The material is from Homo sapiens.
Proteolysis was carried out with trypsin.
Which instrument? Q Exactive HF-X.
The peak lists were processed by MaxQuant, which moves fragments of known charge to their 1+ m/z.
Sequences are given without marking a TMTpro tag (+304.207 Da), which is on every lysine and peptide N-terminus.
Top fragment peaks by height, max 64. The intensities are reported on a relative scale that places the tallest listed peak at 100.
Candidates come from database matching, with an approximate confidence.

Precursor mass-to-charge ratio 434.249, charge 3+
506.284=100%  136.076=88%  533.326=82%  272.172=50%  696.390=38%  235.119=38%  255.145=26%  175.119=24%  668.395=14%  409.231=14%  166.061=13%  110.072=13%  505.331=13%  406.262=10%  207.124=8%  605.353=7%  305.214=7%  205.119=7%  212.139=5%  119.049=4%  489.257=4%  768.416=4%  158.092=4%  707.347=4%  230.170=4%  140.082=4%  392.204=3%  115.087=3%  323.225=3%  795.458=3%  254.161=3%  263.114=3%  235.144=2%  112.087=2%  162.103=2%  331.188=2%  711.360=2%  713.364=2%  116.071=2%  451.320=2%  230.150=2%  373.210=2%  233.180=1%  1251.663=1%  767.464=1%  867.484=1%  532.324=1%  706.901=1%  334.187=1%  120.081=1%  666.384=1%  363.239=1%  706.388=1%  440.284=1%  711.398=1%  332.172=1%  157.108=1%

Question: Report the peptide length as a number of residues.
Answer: Number of residues: 8.

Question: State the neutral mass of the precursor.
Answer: 1299.725 Da, where the mass equals 3 times (m/z − 1.00728).

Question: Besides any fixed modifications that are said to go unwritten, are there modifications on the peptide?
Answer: No, there is none to report.

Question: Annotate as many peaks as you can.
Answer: 110.072 immonium H, 112.087 immonium R-NH3, 136.076 immonium Y, 157.108 y1-H2O, 158.092 y1-NH3, 175.119 y1, 205.119 y3 2+, 207.124 internal PH-CO, 235.119 internal PH, 254.161 y2-H2O, 255.145 y2-NH3, 272.172 y2, 305.214 tag ion, 332.172 internal PHP, 334.187 internal VPH, 392.204 y3-NH3, 406.262 a1, 409.231 y3, 489.257 y4-NH3, 505.331 a2, 506.284 y4, 533.326 b2, 605.353 y5, 668.395 a3, 696.390 b3, 767.464 a4, 768.416 y6, 795.458 b4, 867.484 y7

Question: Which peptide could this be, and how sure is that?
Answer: {"EVYVPHPR": 0.99}

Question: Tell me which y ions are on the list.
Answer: y1, y2, y3, y4, y5, y6 and y7.